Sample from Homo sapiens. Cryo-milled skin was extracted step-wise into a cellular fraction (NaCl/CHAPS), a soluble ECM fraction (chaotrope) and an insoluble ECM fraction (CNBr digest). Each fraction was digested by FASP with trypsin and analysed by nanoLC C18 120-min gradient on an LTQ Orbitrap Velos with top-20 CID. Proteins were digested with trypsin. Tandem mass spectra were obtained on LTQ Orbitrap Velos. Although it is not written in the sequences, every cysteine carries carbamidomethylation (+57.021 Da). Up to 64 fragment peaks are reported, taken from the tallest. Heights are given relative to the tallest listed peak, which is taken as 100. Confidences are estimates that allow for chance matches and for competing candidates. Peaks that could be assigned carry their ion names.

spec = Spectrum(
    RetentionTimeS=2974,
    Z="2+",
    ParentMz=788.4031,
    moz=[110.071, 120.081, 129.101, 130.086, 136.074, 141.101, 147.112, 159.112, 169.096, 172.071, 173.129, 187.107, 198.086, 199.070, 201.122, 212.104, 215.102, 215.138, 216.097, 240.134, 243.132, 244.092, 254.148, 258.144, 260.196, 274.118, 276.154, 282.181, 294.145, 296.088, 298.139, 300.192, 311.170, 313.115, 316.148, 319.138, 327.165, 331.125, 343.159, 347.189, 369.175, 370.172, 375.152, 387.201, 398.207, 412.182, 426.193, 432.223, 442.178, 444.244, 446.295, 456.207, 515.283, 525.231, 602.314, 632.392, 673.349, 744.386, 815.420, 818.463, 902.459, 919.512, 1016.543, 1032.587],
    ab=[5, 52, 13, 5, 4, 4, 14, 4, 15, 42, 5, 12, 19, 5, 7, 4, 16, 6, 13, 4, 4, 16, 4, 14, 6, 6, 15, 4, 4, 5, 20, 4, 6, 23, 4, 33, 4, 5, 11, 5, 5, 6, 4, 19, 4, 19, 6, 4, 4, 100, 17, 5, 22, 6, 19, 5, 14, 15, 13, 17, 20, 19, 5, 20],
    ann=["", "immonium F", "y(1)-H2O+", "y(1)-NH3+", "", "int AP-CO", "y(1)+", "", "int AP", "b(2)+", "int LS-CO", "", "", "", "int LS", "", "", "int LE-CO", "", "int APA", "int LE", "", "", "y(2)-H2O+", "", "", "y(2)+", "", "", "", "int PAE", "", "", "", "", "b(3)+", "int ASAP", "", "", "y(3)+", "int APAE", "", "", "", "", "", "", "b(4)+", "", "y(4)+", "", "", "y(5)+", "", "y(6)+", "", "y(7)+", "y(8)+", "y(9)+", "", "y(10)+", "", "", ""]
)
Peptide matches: {"GNFLELSAAASAPAEK": 0.99}
PTMs: none
Elemental formula: C69H110N18O24
Theoretical neutral mass: 1574.7940 Da
Mass error: -1.5 ppm
Explained intensity: 59%
Protein match: von Willebrand factor A domain-containing protein 1 (VWA1, Q6PCB0)
Residues: 173-188
Measured neutral mass: 1574.792 Da
Order not shown by the fragments: G1-N2, E5-L6
Probable co-eluting peptide: VDQSILTGESVSVIK (2+), giving 215.10 [b(2)+], 260.20 [y(2)+], 343.16 [b(3)+], 446.30 [y(4)+], 632.39 [y(6)+], 818.46 [y(8)+], 919.51 [y(9)+], 1032.59 [y(10)+]